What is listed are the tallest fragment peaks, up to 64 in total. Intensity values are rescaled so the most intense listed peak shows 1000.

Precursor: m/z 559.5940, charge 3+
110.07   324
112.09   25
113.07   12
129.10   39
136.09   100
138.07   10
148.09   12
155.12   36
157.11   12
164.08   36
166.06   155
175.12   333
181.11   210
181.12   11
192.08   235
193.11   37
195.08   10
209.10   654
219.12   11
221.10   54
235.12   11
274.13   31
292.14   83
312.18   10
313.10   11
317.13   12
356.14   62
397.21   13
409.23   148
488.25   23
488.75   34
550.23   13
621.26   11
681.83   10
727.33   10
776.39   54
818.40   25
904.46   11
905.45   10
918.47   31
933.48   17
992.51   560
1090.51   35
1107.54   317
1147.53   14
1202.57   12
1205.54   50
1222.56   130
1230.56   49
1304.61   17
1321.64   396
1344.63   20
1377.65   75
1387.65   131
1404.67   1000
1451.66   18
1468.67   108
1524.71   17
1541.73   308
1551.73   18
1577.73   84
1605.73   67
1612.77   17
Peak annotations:
y1 +R 175.12
y2 +H 312.18
y3 +P 409.23
y6++ +NNR 397.21
y8 +AQ 992.51
y9 +D 1107.54
y10 +D 1222.56
y11 +V 1321.64
y12 +M[Oxidation] 1468.67
y13 +H 1605.73
b2 +AH 209.10
b3 +M[Oxidation] 356.14
y1-H2O 157.11
y6-NH3 776.39
y8-NH3++ 488.25
y9-NH3 1090.51
y10-NH3 1205.54
y11-NH3 1304.61
y12-CH4SO 1404.67
y13-CH4SO 1541.73
b3-CH4SO 292.14
b6-CH4SO 621.26
a2 181.11
int. PH 235.12
imm H 110.07
imm R-NH3 112.09
Proposed peptides: {"AHM[Oxidation]VDDAQNNRPHR": "confident, 99%"}
Elemental formula: C66H105N27O23S; Intensity explained: 78%; Backbone bonds with an ion: 10 of 13; Order taken from the database: A7-Q8, N9-R11

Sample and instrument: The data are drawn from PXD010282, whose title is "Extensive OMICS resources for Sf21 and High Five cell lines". The study's record names Spodoptera frugiperda and Trichoplusia ni. Recorded for this sample: strain: Sf21; material: cells; extract: tryptic peptides, high pH reversed-phase prefractionated; method: MaxQuant Andromeda peak list, HCD FTMS. Protein digestion was performed with trypsin. Processing: isotope clusters collapsed and converted to charge 1; other peaks left as measured.